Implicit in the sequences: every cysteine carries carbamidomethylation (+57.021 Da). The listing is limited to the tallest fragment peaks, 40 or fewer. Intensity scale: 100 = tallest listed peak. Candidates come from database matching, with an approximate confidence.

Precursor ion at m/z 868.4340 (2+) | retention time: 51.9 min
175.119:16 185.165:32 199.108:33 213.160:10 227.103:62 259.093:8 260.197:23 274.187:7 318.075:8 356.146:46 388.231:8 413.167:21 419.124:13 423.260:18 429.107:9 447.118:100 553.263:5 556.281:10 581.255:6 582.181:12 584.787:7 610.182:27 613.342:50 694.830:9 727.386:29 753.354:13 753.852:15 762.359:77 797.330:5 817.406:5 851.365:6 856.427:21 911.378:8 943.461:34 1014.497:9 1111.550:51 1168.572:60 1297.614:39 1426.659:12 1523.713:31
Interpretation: VIPEEGPASENPQNVR (very strong, 99%)
PTMs: none | Chemical formula: C73H118N22O27 | Calculated monoisotopic mass: 1734.8537 Da | Mass error: -0.1 ppm | Bonds covered: 13 of 15 | Observed mass: 1734.853 Da | Order not fixed by the main ion series: V1-I2, P12-Q13
What each peak is: 175.12 is y_1 | 185.17 is a_2 | 199.11 is internal PE-CO | 213.16 is b_2 | 227.10 is internal PE | 259.09 is internal EE | 274.19 is y_2 | 356.15 is internal PEE | 388.23 is y_3 | 413.17 is internal PEEG | 556.28 is y_10^2 | 581.26 is internal PEEGPA | 584.79 is y_11^2 | 613.34 is y_5 | 727.39 is y_6 | 753.35 is y_14-H2O^2 | 753.85 is y_14-NH3^2 | 762.36 is y_14^2 | 856.43 is y_7 | 943.46 is y_8 | 1014.50 is y_9 | 1111.55 is y_10 | 1168.57 is y_11 | 1297.61 is y_12 | 1426.66 is y_13 | 1523.71 is y_14

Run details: The origin of the sample is Bombyx mori. The sample: material: whole animal; time: egg, freshly laid (white); stage: egg. Proteolysis was carried out with trypsin. Which instrument and fragmentation? Orbitrap Exploris 480 and HCD.